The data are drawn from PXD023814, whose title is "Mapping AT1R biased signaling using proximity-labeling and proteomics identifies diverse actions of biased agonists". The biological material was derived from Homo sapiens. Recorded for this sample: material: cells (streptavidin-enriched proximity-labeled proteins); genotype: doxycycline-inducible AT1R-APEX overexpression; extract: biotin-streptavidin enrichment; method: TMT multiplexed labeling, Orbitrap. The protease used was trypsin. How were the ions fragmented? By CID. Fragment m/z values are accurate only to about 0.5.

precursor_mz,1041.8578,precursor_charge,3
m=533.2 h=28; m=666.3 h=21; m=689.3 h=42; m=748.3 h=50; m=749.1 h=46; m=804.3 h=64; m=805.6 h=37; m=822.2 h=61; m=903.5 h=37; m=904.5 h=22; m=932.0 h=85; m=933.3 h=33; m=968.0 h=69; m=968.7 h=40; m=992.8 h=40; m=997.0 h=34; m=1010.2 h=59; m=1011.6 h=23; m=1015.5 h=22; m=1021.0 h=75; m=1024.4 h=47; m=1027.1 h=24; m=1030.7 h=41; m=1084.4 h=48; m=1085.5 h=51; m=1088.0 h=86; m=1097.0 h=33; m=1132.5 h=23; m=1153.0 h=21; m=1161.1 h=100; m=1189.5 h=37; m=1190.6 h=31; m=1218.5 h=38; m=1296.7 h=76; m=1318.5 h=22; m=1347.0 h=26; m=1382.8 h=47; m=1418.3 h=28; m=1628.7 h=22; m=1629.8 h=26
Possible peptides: {"[+229.1629]-MHPALSAFPSNIFYEGSLQN[+0.9840]GVTAADR": "highly likely, 90%"}
Theoretical neutral mass: 3122.5334 Da
Intensity explained: 47%
Backbone bonds with an ion: 12 of 26
Precursor neutral mass: 3122.552 Da
Residues whose order the peaks leave open: M1-A4, L5-F8, P9-I12, S17-L18, G21-V22, A24-R27
Annotation: 533.2 is y5, 666.3 is b4, 689.3 is y7, 748.3 is b12++, 804.3 is y8, 822.2 is b13++, 903.5 is b14++, 968.0 is b15++, 997.0 is b16++, 1011.6 is y19-H2O++, 1021.0 is y19++, 1084.4 is b8, 1097.0 is b18++, 1132.5 is y11, 1189.5 is y12, 1190.6 is y12 iso1, 1218.5 is b20++, 1318.5 is y13, 1347.0 is b23++, 1628.7 is y15, 1629.8 is y15 iso1